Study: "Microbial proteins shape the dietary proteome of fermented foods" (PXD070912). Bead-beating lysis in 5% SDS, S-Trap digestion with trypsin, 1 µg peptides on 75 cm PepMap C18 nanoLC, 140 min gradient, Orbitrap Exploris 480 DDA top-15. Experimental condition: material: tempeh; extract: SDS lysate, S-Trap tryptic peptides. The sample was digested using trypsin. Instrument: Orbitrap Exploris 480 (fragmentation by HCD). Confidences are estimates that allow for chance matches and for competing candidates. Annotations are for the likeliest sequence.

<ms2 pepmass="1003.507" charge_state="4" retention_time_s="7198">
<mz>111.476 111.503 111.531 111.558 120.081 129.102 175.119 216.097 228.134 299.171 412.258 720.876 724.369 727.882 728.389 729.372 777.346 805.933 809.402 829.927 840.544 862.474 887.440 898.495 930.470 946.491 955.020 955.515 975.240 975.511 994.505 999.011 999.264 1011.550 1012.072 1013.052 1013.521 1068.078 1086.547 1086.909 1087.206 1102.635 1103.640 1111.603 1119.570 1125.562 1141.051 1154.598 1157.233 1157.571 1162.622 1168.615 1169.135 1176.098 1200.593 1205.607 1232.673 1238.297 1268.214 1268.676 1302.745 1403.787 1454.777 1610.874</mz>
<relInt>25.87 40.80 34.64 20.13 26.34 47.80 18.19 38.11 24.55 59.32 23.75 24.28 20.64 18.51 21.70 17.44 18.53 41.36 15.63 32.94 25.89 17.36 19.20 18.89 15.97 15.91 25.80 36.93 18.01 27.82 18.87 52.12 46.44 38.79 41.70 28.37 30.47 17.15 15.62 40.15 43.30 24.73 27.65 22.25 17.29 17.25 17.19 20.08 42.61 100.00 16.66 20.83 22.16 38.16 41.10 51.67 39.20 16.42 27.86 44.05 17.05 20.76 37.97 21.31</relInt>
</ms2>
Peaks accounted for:
175.119 y1
1205.607 y11
724.369 y13++
829.927 y15++
887.440 y16++
1087.206 y29+++
1125.562 y30+++
1200.593 y32+++
1238.297 y33+++
975.240 y35++++
228.134 b2
299.171 b3
412.258 b4
1119.570 b20++
999.011 p-H2O++++
999.264 p-NH3++++
120.081 imm F
Call: LNALKPDN(+0.98)RIESEGGLIETWN(+0.98)PNNKPFQC(+57.02)AGVALSR, weak; LNALKPDNRIESEGGLIETWN(+0.98)PNNKPFQC(+57.02)AGVALSR as its M+1 isotope, very weak